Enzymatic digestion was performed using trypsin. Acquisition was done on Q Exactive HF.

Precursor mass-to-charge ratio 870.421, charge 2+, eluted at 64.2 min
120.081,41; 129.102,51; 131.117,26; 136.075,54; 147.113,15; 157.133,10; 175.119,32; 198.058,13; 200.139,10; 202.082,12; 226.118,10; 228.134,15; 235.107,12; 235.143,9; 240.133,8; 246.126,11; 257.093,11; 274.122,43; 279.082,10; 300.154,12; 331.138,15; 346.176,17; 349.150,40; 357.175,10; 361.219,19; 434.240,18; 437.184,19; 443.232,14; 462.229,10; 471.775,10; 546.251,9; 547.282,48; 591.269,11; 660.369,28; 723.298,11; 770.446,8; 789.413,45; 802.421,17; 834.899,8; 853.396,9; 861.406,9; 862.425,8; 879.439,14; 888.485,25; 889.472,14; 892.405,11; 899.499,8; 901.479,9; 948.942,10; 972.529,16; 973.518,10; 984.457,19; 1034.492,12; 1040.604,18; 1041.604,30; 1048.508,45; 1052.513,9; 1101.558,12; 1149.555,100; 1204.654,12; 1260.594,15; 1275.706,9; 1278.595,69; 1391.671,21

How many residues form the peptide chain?
Peptide length = 15 residues.

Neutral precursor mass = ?
1738.827 Da, found by subtracting 1.00728 from the m/z and multiplying the difference by 2.

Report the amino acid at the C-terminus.
R, arginine.

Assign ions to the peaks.
m/z 120.08: immonium F
m/z 175.12: y(1)
m/z 200.14: NL-28 internal
m/z 202.08: SN internal
m/z 228.13: NL internal
m/z 235.11: b(2)
m/z 300.15: EIG internal
m/z 331.14: b(3)-18
m/z 349.15: b(3)
m/z 357.18: NLE internal
m/z 361.22: y(3)
m/z 434.24: a(4)
m/z 462.23: b(4)
m/z 547.28: y(5)
m/z 660.37: y(6)
m/z 789.41: y(7)
m/z 861.41: precursor-18(2+)
m/z 888.49: y(8)
m/z 1048.51: y(9)
m/z 1149.56: y(10)
m/z 1260.59: y(11)-18
m/z 1278.60: y(11)
m/z 1391.67: y(12)

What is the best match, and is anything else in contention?
FSNLETC[Carbamidomethyl]VEIGESVR
ID confidence: 99%

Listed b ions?
b2, b3 and b4.